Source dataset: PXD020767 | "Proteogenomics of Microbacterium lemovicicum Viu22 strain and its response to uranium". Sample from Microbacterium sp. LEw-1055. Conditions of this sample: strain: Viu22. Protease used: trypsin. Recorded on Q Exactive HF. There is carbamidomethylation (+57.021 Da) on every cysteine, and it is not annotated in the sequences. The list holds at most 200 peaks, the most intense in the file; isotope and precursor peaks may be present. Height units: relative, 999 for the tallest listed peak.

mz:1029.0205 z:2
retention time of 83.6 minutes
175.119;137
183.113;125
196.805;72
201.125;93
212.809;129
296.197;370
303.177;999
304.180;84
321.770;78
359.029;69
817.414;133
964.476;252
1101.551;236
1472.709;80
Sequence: VTLVGDELEHFGTAGLDQR 0.90
Modified residues: none
Elemental formula: C89H141N25O31
Precursor error: +1.9 ppm
Bonds covered: 7 of 18
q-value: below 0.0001
Precursor neutral mass: 2056.026 Da
Fragment assignments:
175.12: y1
183.11: b2-H2O
201.13: b2
296.20: b3-H2O
303.18: y2
304.18: y2 iso1
817.41: y8
964.48: y9
1101.55: y10
1472.71: y13